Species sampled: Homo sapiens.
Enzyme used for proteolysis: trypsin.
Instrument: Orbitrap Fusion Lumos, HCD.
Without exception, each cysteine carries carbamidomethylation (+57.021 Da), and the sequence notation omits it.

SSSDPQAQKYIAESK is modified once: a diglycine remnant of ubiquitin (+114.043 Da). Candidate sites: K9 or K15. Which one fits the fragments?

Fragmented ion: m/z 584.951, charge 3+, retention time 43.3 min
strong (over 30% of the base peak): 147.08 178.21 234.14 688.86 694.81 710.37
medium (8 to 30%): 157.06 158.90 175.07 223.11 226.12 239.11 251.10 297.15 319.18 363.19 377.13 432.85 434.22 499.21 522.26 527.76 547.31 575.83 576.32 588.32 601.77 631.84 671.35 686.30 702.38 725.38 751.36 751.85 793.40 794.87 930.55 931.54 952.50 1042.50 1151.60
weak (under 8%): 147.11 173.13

K9 accounts for y2 at 234.14, y4 at 434.22 and y6 at 710.37, which K15 cannot do. The modification is placed on K9, which gives SSSDPQAQK[GG]YIAESK.

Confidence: high
Labelled peaks:
147.08  a2
147.11  y1
157.06  b2-H2O
175.07  b2
226.12  int(PQ)
234.14  y2
297.15  int(PQA)
363.19  y3
377.13  b4
434.22  y4
547.31  y5
688.86  y11++
710.37  y6
751.36  b13-H2O++
751.85  b13-NH3++
794.87  b14-H2O++
952.50  y7
1151.60  y9